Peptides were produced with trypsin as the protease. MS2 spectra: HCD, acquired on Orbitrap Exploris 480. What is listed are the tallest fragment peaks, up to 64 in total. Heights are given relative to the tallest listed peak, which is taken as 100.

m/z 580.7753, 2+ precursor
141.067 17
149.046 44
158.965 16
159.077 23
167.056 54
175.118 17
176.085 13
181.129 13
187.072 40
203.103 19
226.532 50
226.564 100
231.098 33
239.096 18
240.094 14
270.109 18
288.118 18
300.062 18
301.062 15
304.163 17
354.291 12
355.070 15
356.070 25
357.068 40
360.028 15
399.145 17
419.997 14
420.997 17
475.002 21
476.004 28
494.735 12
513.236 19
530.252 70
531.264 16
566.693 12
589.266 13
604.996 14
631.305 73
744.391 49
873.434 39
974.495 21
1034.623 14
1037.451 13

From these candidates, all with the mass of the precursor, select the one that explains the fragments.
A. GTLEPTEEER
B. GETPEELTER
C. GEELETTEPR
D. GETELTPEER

GETELTPEER, labeled D. Matches (b and y ions) = 3 for A, 6 for B, 3 for C and 9 for D.

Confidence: 0.99
Peaks accounted for: y1 at 175.118; y2 at 304.163; y6 at 744.391; y7 at 873.434; y8 at 974.495; b2 at 187.072; b3 at 288.118; b5 at 530.252; b6 at 631.305; y4-NH3 at 513.236; b3-H2O at 270.109; b4-H2O at 399.145; a2 at 159.077